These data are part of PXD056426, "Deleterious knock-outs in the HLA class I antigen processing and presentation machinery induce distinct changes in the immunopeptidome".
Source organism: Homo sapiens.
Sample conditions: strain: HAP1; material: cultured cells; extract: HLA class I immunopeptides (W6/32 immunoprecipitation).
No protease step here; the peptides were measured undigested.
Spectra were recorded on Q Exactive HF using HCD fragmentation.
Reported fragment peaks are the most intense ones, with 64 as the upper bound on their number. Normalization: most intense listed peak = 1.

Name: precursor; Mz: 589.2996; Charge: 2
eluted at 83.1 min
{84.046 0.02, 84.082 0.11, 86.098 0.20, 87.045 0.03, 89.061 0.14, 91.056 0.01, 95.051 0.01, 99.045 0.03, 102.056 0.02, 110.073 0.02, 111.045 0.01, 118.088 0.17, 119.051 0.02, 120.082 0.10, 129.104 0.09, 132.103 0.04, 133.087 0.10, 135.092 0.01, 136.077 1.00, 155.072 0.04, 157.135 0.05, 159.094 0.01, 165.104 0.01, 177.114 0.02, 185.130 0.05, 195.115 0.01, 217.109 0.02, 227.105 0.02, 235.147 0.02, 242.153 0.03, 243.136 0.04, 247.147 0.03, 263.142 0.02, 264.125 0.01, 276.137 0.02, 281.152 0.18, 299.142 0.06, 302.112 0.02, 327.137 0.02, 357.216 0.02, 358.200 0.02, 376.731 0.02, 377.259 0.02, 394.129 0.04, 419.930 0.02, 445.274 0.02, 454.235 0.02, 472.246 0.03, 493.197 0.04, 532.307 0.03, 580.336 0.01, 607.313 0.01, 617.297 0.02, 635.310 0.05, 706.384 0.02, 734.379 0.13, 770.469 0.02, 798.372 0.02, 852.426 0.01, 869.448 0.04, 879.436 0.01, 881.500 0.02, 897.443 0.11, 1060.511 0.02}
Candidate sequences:
#1 KLDDYVYYV | 99%
Chemical formula: C57H80N10O17; Explained intensity: 64%; Bonds covered: 6 of 8; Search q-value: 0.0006; Organism: Homo sapiens; Neutral mass: 1176.585 Da
Annotated peaks: K-NH3 immonium at 84.082, L/I immonium at 86.098, y1 at 118.088, Y immonium at 136.077, y2-H2O at 263.142, y2 at 281.152, int. YY-CO at 299.142, int. YY at 327.137, b3 at 357.216, int. DDY at 394.129, b4-H2O at 454.235, b4 at 472.246, int. DDYV at 493.197, a5 at 607.313, b5-H2O at 617.297, b5 at 635.310, a6 at 706.384, b6 at 734.379, a7 at 869.448, b7-H2O at 879.436, b7 at 897.443, b8 at 1060.511